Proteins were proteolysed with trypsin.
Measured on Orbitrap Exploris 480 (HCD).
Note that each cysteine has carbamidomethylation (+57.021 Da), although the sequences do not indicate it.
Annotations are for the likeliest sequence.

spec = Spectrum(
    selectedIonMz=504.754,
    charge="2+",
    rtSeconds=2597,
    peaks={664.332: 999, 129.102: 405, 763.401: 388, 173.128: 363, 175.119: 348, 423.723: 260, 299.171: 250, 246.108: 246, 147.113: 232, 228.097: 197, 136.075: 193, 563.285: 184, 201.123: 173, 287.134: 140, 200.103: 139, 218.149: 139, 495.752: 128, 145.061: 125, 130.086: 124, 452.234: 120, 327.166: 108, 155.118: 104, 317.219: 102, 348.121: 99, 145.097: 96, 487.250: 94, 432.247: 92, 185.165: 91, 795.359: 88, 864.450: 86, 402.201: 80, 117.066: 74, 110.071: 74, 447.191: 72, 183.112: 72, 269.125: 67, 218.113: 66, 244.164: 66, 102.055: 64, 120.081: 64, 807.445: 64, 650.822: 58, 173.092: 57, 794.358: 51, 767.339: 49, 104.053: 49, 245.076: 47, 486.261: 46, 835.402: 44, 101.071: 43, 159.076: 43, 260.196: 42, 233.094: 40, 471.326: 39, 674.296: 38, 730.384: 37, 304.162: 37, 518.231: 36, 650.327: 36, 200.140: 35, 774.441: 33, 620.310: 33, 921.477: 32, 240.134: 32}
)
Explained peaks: 147.113 (y1); 218.149 (y2); 317.219 (y3); 432.247 (y4); 563.285 (y5); 664.332 (y6); 763.401 (y7); 864.450 (y8); 921.477 (y9); 145.061 (b2); 246.108 (b3); 129.102 (y1-H2O); 130.086 (y1-NH3); 200.140 (y2-H2O); 201.123 (y2-NH3); 423.723 (y8-H2O 2+); 452.234 (y9-H2O 2+); 228.097 (b3-H2O); 327.166 (b4-H2O); 117.066 (a2); 218.113 (a3); 495.752 (p-H2O 2+); 159.076 (int(GT)); 233.094 (int(TM)); 348.121 (int(TMD)); 447.191 (int(VTMD)); 104.053 (immonium M)
Shortlist:
1) SGTVTMDVAK (prob. 0.99)
Modifications: none; Explained intensity: 59%; Cleavages seen: 9 of 9